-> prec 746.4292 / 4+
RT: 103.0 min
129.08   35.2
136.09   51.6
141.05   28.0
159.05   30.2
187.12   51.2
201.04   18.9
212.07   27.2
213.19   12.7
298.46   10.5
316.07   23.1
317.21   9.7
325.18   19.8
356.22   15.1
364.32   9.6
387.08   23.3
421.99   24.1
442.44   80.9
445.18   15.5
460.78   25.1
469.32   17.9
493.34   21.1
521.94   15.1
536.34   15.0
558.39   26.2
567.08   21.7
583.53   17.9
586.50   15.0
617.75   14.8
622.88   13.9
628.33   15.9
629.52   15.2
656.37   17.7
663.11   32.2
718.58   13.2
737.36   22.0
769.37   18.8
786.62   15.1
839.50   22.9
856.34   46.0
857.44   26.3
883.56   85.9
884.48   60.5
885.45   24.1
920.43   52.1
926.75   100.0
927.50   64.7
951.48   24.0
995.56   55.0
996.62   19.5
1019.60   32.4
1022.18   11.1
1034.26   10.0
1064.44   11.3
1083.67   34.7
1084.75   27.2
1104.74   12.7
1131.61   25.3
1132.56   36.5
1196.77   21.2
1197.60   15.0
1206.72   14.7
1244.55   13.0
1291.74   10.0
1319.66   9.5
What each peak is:
926.75: y17++
883.56: y8
442.44: y8++
884.48: y8 iso1
136.09: immonium Y
187.12: b2
129.08: y1-H2O
1083.67: y10
159.05: a2
1084.75: y10 iso1
558.39: y5
1131.61: b11
387.08: b4
316.07: b3
1196.77: y11
996.62: y9
445.18: y4
786.62: y7
1197.60: y11 iso1
317.21: y3
Top candidate: ADEAYLIGKGLPPVQAYLSIPDIIKVAK 0.90
PTMs: none
Formula: C140H228N32O39
Precursor mass error: +1.2 ppm
Explained intensity: 44%
Organism: Xenopus laevis

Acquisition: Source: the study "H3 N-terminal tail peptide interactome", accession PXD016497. Taxon: Xenopus laevis. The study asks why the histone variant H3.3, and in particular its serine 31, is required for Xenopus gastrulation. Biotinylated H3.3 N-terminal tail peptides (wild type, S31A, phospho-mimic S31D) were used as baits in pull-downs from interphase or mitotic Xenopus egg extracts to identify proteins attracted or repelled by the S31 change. Streptavidin beads carrying biotinylated H3.3 tail peptides incubated with interphase or mitotic egg extracts, washed, on-bead trypsin/LysC digestion, C18 StageTip desalting; RSLCnano nanoLC coupled to an Orbitrap Fusion Tribrid; Sequest HF search (Proteome Discoverer). Digestion of the proteins employed trypsin. Precursors were fragmented using HCD. Low-resolution MS/MS; allow 0.5 m/z on fragment masses.